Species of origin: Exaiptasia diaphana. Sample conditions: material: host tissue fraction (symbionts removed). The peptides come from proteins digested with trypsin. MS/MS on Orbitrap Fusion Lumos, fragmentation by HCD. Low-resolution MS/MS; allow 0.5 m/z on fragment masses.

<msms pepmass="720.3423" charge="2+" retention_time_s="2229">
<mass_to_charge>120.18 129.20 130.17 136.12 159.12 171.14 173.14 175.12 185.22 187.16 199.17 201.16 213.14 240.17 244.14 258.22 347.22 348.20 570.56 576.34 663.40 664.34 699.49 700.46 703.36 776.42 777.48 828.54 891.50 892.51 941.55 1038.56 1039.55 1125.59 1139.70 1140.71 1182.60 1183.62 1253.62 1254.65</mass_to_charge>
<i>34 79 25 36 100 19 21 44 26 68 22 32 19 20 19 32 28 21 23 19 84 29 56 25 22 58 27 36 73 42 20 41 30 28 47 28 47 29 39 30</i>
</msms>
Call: SVAGSFDISNDATR
Match confidence: 0.99
Chemical formula: C59H94N18O24 | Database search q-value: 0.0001 | Source protein: Uncharacterized protein (A0A913YK56) | Location: 10316-10329 | Organism: Exaiptasia diaphana | Precursor neutral mass: 1438.670 Da | Order not fixed by the main ion series: S1-V2, N10-D11, A12-T13
Matched peaks: imm. F (120.18), a2+ (159.12), y1+ (175.12), b2+ (187.16), b3-H2O+ (240.17), b3+ (258.22), y3+ (347.22), y5+ (576.34), y6+ (663.40), y7+ (776.42), y8+ (891.50), y8+ iso1 (892.51), y9+ (1038.56), y9+ iso1 (1039.55), y10+ (1125.59), y11+ (1182.60), y11+ iso1 (1183.62), y12+ (1253.62), y12+ iso1 (1254.65)